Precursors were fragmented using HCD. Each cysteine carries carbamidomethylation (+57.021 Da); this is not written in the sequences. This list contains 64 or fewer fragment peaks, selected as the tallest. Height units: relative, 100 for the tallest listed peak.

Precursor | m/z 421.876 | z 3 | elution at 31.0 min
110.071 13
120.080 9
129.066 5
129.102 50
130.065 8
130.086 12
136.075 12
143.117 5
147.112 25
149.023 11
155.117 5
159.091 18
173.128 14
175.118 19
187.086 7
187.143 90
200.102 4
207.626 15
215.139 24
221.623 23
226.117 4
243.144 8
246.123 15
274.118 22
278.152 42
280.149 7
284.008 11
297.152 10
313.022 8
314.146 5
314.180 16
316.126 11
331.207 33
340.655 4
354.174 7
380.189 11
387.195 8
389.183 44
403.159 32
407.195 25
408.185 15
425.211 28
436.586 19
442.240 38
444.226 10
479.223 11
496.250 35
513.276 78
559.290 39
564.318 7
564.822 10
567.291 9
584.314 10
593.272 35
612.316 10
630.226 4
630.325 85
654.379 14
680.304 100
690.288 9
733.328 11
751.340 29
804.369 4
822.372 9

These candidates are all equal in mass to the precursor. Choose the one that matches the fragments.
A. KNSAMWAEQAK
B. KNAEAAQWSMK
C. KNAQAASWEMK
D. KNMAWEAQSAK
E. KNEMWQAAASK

Answer: C, KNAQAASWEMK.

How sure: 99%
Assigned peaks:
129.102 → y1-H2O
130.086 → y1-NH3
147.112 → y1
159.091 → immonium W
200.102 → internal AQ
221.623 → b4^2+
226.117 → b2-NH3
243.144 → b2
246.123 → internal SW-CO
274.118 → internal SW
278.152 → y2
297.152 → b3-NH3
314.146 → internal NAQ
314.180 → b3
316.126 → internal WE
340.655 → y5^2+
389.183 → y3-H2O
403.159 → internal SWE
407.195 → y3
425.211 → b4-NH3
442.240 → b4
496.250 → b5-NH3
513.276 → b5
567.291 → b6-NH3
584.314 → b6
593.272 → y4
680.304 → y5
733.328 → y6-H2O
751.340 → y6
804.369 → y7-H2O
822.372 → y7